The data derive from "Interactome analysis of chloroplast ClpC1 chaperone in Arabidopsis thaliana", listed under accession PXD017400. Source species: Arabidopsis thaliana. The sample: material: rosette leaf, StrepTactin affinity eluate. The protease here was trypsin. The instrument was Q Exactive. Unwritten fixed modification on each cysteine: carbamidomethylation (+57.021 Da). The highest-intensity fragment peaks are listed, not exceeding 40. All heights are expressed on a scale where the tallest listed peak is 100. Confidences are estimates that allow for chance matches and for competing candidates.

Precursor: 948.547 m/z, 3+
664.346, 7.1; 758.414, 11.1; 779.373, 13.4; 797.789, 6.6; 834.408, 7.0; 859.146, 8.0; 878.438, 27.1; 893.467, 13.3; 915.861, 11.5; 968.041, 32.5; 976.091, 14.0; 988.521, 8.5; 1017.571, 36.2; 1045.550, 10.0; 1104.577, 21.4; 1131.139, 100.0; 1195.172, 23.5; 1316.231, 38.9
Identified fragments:
893.467: y8
968.041: y18 2+
1017.571: y19 2+ +V
1131.139: y22 2+ +GGL
1195.172: y23 2+ +K
1316.231: y26 2+ +GAN
976.091: b20 2+
ID: VIGANKGGLVALVEGLRGFVPFSQISSK - low, 60%
Measured neutral mass: 2842.619 Da